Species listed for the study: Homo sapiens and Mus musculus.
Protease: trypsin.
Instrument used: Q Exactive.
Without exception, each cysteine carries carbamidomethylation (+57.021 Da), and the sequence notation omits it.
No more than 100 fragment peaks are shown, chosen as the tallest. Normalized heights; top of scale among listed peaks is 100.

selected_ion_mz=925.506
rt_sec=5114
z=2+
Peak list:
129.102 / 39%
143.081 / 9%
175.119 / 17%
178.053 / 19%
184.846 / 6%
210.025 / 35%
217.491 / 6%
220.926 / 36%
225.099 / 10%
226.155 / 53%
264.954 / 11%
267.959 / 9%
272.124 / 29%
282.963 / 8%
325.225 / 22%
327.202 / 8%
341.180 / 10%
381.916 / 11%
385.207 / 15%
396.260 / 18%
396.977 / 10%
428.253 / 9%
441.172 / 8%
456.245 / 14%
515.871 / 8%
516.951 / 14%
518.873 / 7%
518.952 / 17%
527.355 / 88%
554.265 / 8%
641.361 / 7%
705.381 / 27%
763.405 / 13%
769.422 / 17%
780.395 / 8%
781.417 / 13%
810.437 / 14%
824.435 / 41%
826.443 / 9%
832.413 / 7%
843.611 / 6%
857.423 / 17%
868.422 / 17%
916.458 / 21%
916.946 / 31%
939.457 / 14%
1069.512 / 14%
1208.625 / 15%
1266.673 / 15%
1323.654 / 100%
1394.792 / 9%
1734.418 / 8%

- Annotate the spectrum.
  y5 (527.355) | y13 (1266.673) | b2 +AA (143.081) | b3 +E (272.124) | b4 +L (385.207) | b5 +A (456.245) | b7 +KG (641.361) | b8 +Q (769.422) | b9 +G (826.443) | b13 (1208.625) | b14 +D (1323.654) | b17++ +PKV (824.435) | a5 (428.253) | int. PKV (325.225) | int. DPK (341.180) | int. PKVA (396.260)

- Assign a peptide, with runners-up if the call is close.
  AAELAKGQGPGEVDPKVAL - 0.99

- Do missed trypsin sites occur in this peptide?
  Yes, 2; the enzyme did not cut after K6 and K16.

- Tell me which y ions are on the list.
  y5 and y13.